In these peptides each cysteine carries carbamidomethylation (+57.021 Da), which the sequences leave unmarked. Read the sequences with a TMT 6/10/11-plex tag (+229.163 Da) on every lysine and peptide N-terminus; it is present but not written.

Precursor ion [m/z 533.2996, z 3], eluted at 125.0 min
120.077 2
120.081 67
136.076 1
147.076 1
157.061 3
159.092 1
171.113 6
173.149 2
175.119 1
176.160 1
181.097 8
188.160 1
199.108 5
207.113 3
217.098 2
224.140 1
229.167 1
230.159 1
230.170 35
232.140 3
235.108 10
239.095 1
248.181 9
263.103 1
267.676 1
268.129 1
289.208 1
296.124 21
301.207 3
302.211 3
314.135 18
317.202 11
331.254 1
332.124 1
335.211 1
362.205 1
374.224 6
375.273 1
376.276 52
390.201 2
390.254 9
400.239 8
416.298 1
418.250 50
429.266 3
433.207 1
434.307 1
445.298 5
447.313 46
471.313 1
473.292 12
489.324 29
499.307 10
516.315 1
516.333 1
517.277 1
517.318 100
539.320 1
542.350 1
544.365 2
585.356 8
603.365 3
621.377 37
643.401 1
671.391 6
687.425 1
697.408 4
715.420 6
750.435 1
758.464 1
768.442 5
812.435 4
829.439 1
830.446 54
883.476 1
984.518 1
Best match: STVPTDFSSAK
Match probability: 0.99
PTMs: only the fixed ones
Elemental formula: C65[13C]8H118N14[15N]2O23
Calculated monoisotopic mass: 1596.8765 Da
Cleavages seen: 10 of 10
Protein: Leukocyte surface antigen CD47 (CD47, Q08722)
Neutral mass: 1596.877 Da
Peak annotations: y1+ (376.276), y2+ (447.313), y3++ (267.676), y4+ (621.377), y5+ (768.442), y6+ (883.476), y7+ (984.518), b1+ (317.202), b2+ (418.250), b3+ (517.318), b5+ (715.420), b6+ (830.446), y3-H2O+ (516.333), y4-H2O+ (603.365), y5-H2O+ (750.435), b2-H2O+ (400.239), b3-H2O+ (499.307), b5-H2O+ (697.408), b6-H2O+ (812.435), a1+ (289.208), a2+ (390.254), a3+ (489.324), a5+ (687.425), internal PT-CO (171.113), internal PT-H2O (181.097), internal PT (199.108), internal FS-CO (207.113), internal FS-H2O (217.098), internal FS (235.108), internal DF (263.103), internal PTD-H2O (296.124), internal PTD (314.135), Imm-F (120.081), cleaved tag (230.170)

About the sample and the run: The sample is from Homo sapiens. Sample conditions: material: lung tissue; clinical group: never-smoker lung adenocarcinoma without EGFR or ALK alteration; extract: tryptic peptides, high-pH reversed-phase fraction, global proteome; fraction: 20. For digestion, trypsin was used. MS/MS on Q Exactive, fragmentation by HCD.